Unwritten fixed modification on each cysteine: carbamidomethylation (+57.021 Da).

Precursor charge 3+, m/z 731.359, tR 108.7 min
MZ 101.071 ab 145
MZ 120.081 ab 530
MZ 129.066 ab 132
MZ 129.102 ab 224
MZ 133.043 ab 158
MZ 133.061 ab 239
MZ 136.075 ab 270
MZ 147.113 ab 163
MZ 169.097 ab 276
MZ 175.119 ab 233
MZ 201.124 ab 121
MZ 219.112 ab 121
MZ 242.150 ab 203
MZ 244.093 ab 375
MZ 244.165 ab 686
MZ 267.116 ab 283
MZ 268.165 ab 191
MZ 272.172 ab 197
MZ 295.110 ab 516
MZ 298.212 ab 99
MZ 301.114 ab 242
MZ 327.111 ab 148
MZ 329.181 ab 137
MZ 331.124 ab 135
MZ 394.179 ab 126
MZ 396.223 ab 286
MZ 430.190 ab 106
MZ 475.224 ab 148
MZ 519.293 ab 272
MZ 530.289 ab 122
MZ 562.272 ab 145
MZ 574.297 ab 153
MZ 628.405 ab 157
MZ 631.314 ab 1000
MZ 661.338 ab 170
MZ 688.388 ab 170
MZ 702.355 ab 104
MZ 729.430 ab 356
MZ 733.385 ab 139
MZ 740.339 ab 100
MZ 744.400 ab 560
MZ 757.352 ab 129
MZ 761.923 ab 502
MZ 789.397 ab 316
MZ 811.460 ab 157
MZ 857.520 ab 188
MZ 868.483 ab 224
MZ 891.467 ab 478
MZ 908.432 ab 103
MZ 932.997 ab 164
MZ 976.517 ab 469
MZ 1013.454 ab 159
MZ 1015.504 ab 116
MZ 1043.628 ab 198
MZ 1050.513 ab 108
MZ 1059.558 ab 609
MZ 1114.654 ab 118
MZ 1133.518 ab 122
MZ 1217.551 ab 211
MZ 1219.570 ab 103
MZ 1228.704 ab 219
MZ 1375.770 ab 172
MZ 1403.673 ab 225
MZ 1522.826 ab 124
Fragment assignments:
175.119	y1
475.224	y4
574.297	y5
631.314	y6
744.400	y7
891.467	y8
1059.558	y10
530.289	y10^2
1403.673	y13
295.110	b2
394.179	b3
562.272	b5
661.338	b6
789.397	b7
1133.518	b10
267.116	a2
169.097	internal PA
219.112	internal AF
268.165	internal VPA
301.114	internal NAD
396.223	internal PAVQ
101.071	Imm-Q
120.081	Imm-F
133.043	Imm-C(cam)
136.075	Imm-Y
Candidate peptides:
1. YMVPAVQPSCPAFIGVNADR	0.99
Modified residues: only the fixed ones | Chemical formula: C97H150N26O28S2 | Monoisotopic mass: 2191.0554 Da | Backbone bonds with an ion: 12 of 19 | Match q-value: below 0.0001 | Precursor neutral mass: 2191.055 Da
Likely co-fragmented peptide: GAISENVFFNASVKPLPGFAK (3+, m/z 731.73): b2 129.066, y1 147.113, b3 242.150, b4 329.181, y5 519.293, y7 729.430, y8 857.520, y10 1043.628, y11 1114.654, y12 1228.704, y13 1375.770

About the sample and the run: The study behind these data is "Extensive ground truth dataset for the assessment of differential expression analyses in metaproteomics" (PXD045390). The protein sample was treated with trypsin for digestion. For these measurements the instrument was Orbitrap Exploris 480 and fragmentation was done by HCD.